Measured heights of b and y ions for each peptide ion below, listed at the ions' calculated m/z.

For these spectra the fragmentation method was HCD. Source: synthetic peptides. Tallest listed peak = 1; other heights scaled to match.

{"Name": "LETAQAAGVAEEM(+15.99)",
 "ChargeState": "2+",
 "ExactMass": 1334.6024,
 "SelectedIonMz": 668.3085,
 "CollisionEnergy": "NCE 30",
 "peak_mz": [166.0532, 243.1339, 295.0958, 344.1816, 424.1384, 495.1755, 543.2773, 614.3144, 651.2654, 685.3515, 722.3026, 742.3730, 793.3397, 841.4414],
 "int": [1.000, 0.200, 0.630, 0.140, 0.110, 0.490, 0.130, 0.140, 0.260, 0.230, 0.150, 0.120, 0.150, 0.160],
 "assignment": ["y1", "b2", "y2", "b3", "y3", "y4", "b5", "b6", "y6", "b7", "y7", "b8", "y8", "b9"]}

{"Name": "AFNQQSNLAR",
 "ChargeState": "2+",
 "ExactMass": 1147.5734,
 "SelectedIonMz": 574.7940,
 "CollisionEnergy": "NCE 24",
 "peak_mz": [175.1190, 219.1128, 246.1561, 333.1557, 359.2401, 408.7198, 461.2143, 465.7412, 473.2831, 539.2755, 560.3151, 589.2729, 676.3049, 688.3737, 790.3478, 816.4323, 903.4319, 930.4752, 974.4690],
 "int": [0.180, 0.410, 0.280, 0.190, 0.120, 0.090, 0.170, 1.000, 0.180, 0.210, 0.820, 0.140, 0.030, 0.690, 0.010, 0.380, 0.050, 0.520, 0.020],
 "assignment": ["y1", "b2", "y2", "b3", "y3", "y7^2", "b4", "y8^2", "y4", "y9^2", "y5", "b5", "b6", "y6", "b7", "y7", "b8", "y8", "b9"]}

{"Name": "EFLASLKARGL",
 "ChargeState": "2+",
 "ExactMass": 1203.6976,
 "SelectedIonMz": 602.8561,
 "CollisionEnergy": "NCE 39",
 "peak_mz": [132.1019, 272.6819, 277.1183, 329.2239, 345.2245, 372.7400, 390.2024, 408.2585, 416.2616, 464.8005, 537.3087, 538.3348, 544.3566, 657.4406, 744.4727, 815.5098, 928.5938, 1075.6622],
 "int": [0.010, 0.040, 0.680, 0.050, 0.060, 0.140, 0.110, 0.200, 0.280, 0.120, 0.020, 0.030, 0.450, 0.290, 0.790, 1.000, 0.410, 0.010],
 "assignment": ["y1", "y5^2", "b2", "y6^2", "y3", "y7^2", "b3", "y8^2", "y4", "y9^2", "b10^2", "y10^2", "y5", "y6", "y7", "y8", "y9", "y10"]}

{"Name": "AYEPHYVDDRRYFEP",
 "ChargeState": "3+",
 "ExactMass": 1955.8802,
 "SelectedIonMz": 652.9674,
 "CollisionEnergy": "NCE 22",
 "peak_mz": [116.0706, 235.1077, 364.1503, 434.2272, 491.7407, 598.2620, 598.7884, 680.3200, 748.8495, 761.3253, 797.3759, 861.8972, 921.4157, 943.4288, 975.4207, 1090.4476],
 "int": [0.020, 0.290, 0.100, 0.080, 0.500, 0.020, 0.010, 0.070, 0.050, 0.020, 1.000, 0.370, 0.030, 0.050, 0.130, 0.020],
 "assignment": ["y1", "b2", "b3", "y6^2", "y7^2", "b5", "y9^2", "y10^2", "y11^2", "b6", "y12^2", "y13^2", "b14^2", "y14^2", "b8", "b9"]}

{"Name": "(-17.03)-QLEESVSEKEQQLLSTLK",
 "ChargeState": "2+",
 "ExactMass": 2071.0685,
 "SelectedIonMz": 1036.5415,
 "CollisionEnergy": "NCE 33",
 "peak_mz": [147.1128, 225.1234, 260.1969, 354.1660, 361.2445, 448.2766, 483.2086, 561.3607, 570.2406, 571.7642, 594.3533, 635.7935, 658.8746, 669.3090, 674.4447, 699.8228, 702.3907, 751.9249, 756.3648, 795.4409, 802.5033, 812.9069, 859.9622, 924.4835, 930.5618, 1013.4786, 1059.6045, 1142.5211, 1187.6995, 1270.5797, 1316.7421, 1398.6383, 1403.7740, 1502.8424, 1511.7224, 1589.8745, 1624.8065],
 "int": [0.470, 0.420, 0.470, 1.000, 0.410, 0.860, 0.550, 0.370, 0.390, 0.010, 0.090, 0.030, 0.020, 0.070, 0.180, 0.130, 0.130, 0.060, 0.150, 0.100, 0.090, 0.010, 0.050, 0.020, 0.120, 0.010, 0.200, 0.100, 0.170, 0.080, 0.100, 0.080, 0.330, 0.050, 0.040, 0.050, 0.020],
 "assignment": ["y1", "b2", "y2", "b3", "y3", "y4", "b4", "y5", "b5", "b10^2", "y10^2", "b11^2", "y11^2", "b6", "y6", "b12^2", "y12^2", "y13^2", "b13^2", "y14^2", "y7", "b14^2", "y15^2", "y16^2", "y8", "b9", "y9", "b10", "y10", "b11", "y11", "b12", "y12", "y13", "b13", "y14", "b14"]}

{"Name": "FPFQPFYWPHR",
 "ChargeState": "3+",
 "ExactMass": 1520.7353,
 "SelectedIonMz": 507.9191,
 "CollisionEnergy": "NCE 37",
 "peak_mz": [175.1190, 205.1190, 245.1284, 312.1779, 392.1969, 409.2306, 520.2554, 595.3099, 617.3082, 758.3733, 764.3766, 905.4417, 927.4399, 1002.4944],
 "int": [0.310, 0.100, 0.270, 0.120, 0.150, 1.000, 0.200, 0.220, 0.070, 0.190, 0.050, 0.060, 0.020, 0.140],
 "assignment": ["y1", "y3^2", "b2", "y2", "b3", "y3", "b4", "y4", "b5", "y5", "b6", "y6", "b7", "y7"]}

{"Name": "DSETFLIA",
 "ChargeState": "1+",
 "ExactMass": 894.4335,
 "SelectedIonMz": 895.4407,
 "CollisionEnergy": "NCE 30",
 "peak_mz": [203.0663, 203.1390, 332.1089, 433.1565, 580.2249, 693.3090],
 "int": [0.263, 0.263, 0.631, 1.000, 0.790, 0.816],
 "assignment": ["b2", "y2", "b3", "b4", "b5", "b6"]}

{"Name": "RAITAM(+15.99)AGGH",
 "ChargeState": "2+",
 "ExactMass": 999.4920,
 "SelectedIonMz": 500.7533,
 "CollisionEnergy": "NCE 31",
 "peak_mz": [156.0768, 213.0982, 228.1455, 270.1197, 330.6785, 341.1568, 341.2296, 366.1971, 394.7078, 442.2773, 488.1922, 513.3143, 559.2293, 731.3868, 773.3610, 788.4083, 844.3982, 845.4298],
 "int": [1.000, 0.320, 0.020, 0.190, 0.050, 0.160, 0.050, 0.020, 0.040, 0.040, 0.030, 0.090, 0.020, 0.080, 0.020, 0.180, 0.020, 0.560],
 "assignment": ["y1", "y2", "b2", "y3", "b6^2", "y4", "b3", "b7^2", "b8^2", "b4", "y5", "b5", "y6", "b7", "y8", "b8", "y9", "b9"]}

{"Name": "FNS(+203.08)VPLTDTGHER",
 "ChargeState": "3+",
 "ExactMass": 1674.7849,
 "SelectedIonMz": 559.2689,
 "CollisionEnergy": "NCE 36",
 "peak_mz": [175.1190, 262.1186, 441.2205, 464.7278, 498.2419, 513.2542, 599.2896, 714.3165, 815.3642, 928.4483, 1025.5011, 1124.5695],
 "int": [0.040, 0.300, 0.010, 0.040, 0.050, 0.290, 0.230, 0.060, 0.240, 0.080, 1.000, 0.060],
 "assignment": ["y1", "b2", "y3", "y8^2", "y4", "y9^2", "y5", "y6", "y7", "y8", "y9", "y10"]}

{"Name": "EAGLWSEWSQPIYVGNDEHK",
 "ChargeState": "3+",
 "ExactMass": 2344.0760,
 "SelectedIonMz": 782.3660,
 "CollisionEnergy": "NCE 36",
 "peak_mz": [147.1128, 201.0870, 258.1085, 284.1717, 371.1925, 413.2143, 528.2413, 557.2719, 586.2908, 642.2842, 644.3038, 699.3057, 773.3464, 798.3741, 961.4374, 1074.5215, 1171.5742],
 "int": [0.190, 0.170, 0.430, 0.420, 0.120, 0.150, 0.140, 0.160, 0.060, 0.140, 0.040, 0.880, 0.050, 0.540, 0.890, 0.160, 1.000],
 "assignment": ["y1", "b2", "b3", "y2", "b4", "y3", "y4", "b5", "y10^2", "y5", "b6", "y6", "b7", "y7", "y8", "y9", "y10"]}

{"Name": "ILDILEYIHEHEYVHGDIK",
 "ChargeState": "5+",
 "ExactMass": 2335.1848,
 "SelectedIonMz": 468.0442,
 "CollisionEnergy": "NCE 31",
 "peak_mz": [147.1128, 227.1754, 260.1969, 342.2024, 432.2453, 455.2178, 455.2864, 492.9125, 547.2670, 549.2723, 569.3042, 627.9758, 668.3726, 682.3231, 738.8651, 820.3968, 831.4359, 884.9181, 941.4601, 960.4785, 1097.5375, 1226.5801],
 "int": [0.480, 0.453, 0.840, 1.000, 0.267, 0.133, 0.173, 0.040, 0.040, 0.053, 0.320, 0.053, 0.067, 0.453, 0.133, 0.187, 0.173, 0.147, 0.040, 0.067, 0.200, 0.067],
 "assignment": ["y1", "b2", "y2", "b3", "y4", "y11^3", "b4", "y12^3", "y13^3", "y9^2", "y5", "y15^3", "y6", "y11^2", "y12^2", "y13^2", "y7", "y14^2", "y15^2", "y8", "y9", "y10"]}

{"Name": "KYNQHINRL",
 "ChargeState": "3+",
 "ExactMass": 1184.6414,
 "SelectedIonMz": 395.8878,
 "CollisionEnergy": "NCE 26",
 "peak_mz": [136.0744, 258.1686, 288.2030, 292.1656, 326.6981, 336.1666, 390.7274, 402.2459, 447.7488, 515.3300, 529.2805, 534.2671, 652.3889, 671.3260, 780.4475, 894.4904],
 "int": [0.110, 0.010, 0.020, 0.010, 0.170, 0.050, 0.050, 0.470, 0.250, 0.560, 1.000, 0.060, 0.210, 0.080, 0.090, 0.030],
 "assignment": ["Imm-Y", "y4^2", "y2", "b2", "y5^2", "b5^2", "y6^2", "y3", "y7^2", "y4", "y8^2", "b4", "y5", "b5", "y6", "y7"]}